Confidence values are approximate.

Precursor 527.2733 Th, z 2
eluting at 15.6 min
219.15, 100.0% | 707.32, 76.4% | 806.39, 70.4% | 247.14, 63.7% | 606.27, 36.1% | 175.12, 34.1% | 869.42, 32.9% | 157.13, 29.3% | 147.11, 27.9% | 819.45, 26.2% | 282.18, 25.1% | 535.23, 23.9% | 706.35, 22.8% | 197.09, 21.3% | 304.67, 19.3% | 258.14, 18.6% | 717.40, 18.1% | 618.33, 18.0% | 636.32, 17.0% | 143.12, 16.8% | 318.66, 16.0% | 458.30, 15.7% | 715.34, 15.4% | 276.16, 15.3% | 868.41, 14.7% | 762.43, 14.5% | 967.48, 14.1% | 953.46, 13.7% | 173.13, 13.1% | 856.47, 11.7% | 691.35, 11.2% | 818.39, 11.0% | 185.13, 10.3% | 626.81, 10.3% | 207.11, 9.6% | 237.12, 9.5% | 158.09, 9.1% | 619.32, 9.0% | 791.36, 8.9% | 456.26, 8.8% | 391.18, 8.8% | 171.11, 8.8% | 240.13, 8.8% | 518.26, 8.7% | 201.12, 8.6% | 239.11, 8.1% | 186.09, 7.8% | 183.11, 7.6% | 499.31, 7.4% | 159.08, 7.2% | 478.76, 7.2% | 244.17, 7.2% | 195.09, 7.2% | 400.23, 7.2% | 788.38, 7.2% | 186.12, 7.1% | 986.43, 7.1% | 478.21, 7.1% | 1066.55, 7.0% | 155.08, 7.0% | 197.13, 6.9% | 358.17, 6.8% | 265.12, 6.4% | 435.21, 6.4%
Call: VFVTAGSDEK isolated at M+1, 90%
Molecular formula: C46H73N11O17
Bond coverage: 9 of 9
Marked peaks: y1 (147.11), int. VT-CO (173.13), int. VT-H2O (183.11), int. VT (201.12), a2 (219.15), b2 (247.14), y2-H2O (258.14), y2 (276.16), y3 (391.18), y4 (478.21), y5 (535.23), y6 (606.27), y7 (707.32), y8-H2O (788.38), y8 (806.39), y9 (953.46)

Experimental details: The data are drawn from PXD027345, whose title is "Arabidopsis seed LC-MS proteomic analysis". The sample comes from Arabidopsis thaliana. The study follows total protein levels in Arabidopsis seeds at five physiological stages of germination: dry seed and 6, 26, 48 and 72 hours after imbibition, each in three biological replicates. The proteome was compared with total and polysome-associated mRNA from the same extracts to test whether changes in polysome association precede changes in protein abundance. The sample: strain: Columbia-0; material: germinating seeds; genotype: wild type; extract: total protein, chloroform/methanol precipitation, tryptic digest. The digesting enzyme was trypsin. Fragmentation was carried out by HCD, with Q Exactive HF as the instrument.